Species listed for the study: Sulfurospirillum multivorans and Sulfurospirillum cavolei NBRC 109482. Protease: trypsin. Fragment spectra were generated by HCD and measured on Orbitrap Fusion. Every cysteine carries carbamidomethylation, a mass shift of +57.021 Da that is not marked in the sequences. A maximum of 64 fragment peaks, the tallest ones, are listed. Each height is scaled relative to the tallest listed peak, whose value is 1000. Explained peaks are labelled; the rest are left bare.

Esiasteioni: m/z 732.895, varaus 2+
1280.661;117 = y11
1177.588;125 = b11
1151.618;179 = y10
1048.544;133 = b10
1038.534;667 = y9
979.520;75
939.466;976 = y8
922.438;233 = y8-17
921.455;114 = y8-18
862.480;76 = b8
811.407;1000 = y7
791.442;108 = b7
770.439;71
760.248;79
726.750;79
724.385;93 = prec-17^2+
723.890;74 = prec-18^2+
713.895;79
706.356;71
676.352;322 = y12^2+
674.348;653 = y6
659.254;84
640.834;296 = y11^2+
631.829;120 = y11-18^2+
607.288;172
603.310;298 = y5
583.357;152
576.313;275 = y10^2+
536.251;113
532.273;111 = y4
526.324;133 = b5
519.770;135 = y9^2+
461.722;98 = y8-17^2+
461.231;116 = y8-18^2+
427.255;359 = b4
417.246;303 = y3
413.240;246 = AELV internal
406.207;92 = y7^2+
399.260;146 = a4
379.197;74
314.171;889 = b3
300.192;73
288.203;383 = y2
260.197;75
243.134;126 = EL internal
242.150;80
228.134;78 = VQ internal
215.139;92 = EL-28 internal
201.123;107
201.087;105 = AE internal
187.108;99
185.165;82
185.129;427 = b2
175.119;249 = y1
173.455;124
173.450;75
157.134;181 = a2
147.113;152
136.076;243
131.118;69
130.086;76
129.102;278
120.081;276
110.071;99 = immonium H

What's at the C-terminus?
Arginine [R].

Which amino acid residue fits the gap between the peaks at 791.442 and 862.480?
The observed gap, 71.038, agrees with the residue mass of alanine (A), 71.037.

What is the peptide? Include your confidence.
IAELVQHAADELR (prob. 0.99)

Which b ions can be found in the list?
b2, b3, b4, b5, b7, b8, b10 and b11.

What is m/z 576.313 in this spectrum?
The ion y10^2+ gives the peak at m/z 576.313; it corresponds to the last 10 residues (LVQHAADELR), charge 2+.